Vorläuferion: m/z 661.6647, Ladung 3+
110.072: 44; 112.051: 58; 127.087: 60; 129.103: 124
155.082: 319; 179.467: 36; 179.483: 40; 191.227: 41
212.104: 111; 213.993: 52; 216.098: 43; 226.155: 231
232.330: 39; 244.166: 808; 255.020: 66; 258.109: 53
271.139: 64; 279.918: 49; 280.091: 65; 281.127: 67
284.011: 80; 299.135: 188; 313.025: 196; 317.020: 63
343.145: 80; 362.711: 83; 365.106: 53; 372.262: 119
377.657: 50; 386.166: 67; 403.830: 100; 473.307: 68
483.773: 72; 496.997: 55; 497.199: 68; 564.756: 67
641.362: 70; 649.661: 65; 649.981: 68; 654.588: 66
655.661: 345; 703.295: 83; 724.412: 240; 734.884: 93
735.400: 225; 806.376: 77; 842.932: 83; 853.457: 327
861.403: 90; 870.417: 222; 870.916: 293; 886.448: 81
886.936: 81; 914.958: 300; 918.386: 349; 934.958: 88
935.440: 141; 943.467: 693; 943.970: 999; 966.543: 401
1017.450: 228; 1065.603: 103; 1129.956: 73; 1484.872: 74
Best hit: PGGSSETSSQVLENHTKPK (confidence 99%)
Mods: none
Molecular formula: C82H135N25O32
Calculated monoisotopic mass: 1981.9705 Da
Intensity explained: 78%
Protein match: DNA repair protein complementing XP-C cells (XPC, Q01831)
Taxon: Homo sapiens
Observed mass: 1981.972 Da
Residues the ladder does not order: T7-S8, S9-Q10, N14-H15, P18-K19
Peak identities:
y2 244.166
y3 372.262
y4 473.307
y6 724.412
y6 2+ 362.711
y7 853.457
y8 966.543
y8 2+ 483.773
y9 1065.603
y13 2+ 734.884
y15 2+ 842.932
y16 2+ 886.448
y17 2+ 914.958
y18 2+ 943.467
b2 155.082
b3 212.104
b4 299.135
b5 386.166
b8 703.295
b10 918.386
b11 1017.450
b16 2+ 806.376
b17 2+ 870.417
y1-H2O 129.103
y2-H2O 226.155
y18-NH3 2+ 934.958
b4-H2O 281.127
b6-H2O 497.199
b17-H2O 2+ 861.403
a2 127.087
a4 271.139
prec-H2O 3+ 655.661
internal SQ 216.098
H immonium 110.072
b17 2+ isotope 870.916
y18 2+ isotope 943.970

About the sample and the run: Species sampled: Homo sapiens. The experiment used HCD for fragmentation.